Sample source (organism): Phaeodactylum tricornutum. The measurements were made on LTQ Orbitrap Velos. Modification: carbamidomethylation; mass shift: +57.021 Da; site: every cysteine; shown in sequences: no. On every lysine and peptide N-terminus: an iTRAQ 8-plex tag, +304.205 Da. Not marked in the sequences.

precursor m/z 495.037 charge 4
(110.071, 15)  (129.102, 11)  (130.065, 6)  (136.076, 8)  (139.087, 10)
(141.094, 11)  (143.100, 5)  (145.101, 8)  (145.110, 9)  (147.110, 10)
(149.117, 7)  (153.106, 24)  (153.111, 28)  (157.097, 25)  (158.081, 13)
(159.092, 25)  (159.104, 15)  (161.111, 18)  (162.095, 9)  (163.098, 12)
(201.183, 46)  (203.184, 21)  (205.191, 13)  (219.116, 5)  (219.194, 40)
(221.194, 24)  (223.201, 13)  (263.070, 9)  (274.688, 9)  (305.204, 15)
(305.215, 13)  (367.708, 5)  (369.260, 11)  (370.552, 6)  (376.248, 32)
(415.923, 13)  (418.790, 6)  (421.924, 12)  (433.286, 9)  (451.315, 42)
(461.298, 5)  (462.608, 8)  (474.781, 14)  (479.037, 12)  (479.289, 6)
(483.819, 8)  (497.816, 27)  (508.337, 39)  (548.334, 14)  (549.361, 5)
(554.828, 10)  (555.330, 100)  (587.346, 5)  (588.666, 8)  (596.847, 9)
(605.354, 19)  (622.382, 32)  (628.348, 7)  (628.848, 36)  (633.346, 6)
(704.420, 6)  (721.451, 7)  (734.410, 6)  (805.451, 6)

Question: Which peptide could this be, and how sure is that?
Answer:
* AWKDM(ox)VNGK [0.99]

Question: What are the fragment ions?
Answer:
ion	m/z
y1	451.315
y2	508.337
y3	622.382
y4	721.451
b1	376.248
b3(2+)	497.816
b4(2+)	555.330
b5(2+)	628.848
y3-NH3	605.354
y4-NH3	704.420
parent-CH4SO(4+)	479.037
int WKD	734.410
immonium W	159.092
whole tag	305.215
parent-CH4SO(4+) isotope	479.289

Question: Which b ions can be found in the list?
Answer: b1, b3, b4 and b5.

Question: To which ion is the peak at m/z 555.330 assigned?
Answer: The m/z 555.330 peak is b4(2+), meaning the first 4 residues (AWKD), charge 2+.